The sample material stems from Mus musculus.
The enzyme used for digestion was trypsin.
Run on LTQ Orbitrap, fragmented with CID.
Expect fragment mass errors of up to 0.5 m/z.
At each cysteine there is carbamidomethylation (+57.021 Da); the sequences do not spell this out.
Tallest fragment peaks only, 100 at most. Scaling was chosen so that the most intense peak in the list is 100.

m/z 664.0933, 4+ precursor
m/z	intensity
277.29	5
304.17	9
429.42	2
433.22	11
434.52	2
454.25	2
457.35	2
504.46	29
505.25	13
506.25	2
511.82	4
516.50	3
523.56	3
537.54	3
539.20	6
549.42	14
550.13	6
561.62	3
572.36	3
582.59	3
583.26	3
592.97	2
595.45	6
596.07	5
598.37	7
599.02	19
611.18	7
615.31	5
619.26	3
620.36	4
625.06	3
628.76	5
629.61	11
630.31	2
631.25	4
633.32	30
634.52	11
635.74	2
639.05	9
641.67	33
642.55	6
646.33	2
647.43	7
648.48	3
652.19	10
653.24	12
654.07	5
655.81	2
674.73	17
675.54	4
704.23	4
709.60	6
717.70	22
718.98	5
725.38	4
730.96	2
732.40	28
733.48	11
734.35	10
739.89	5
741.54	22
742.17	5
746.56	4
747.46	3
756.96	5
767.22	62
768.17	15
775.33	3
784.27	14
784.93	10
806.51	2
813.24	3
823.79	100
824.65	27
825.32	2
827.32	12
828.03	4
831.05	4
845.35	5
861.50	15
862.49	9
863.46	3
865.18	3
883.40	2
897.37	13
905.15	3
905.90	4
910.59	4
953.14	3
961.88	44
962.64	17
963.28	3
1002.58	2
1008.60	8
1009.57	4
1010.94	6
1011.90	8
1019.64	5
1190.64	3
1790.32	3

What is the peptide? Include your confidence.
TSDHRPVVALIDIDIFEVEAEER (99%)

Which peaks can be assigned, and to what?
433.22 (y3); 633.32 (y5); 732.40 (y6); 861.50 (y7); 1008.60 (y8); 595.45 (b11++); 653.24 (b12++); 709.60 (b13++); 767.22 (b14++); 823.79 (b15++); 549.42 (b15+++); 897.37 (b16++); 961.88 (b17++); 641.67 (b17+++); 674.73 (b18+++); 717.70 (b19+++); 827.32 (b22+++); 615.31 (y5-H2O); 304.17 (y2 or b3); 784.27 (y20+++ or b21+++); 733.48 (y6 isotope); 862.49 (y7 isotope); 1009.57 (y8 isotope)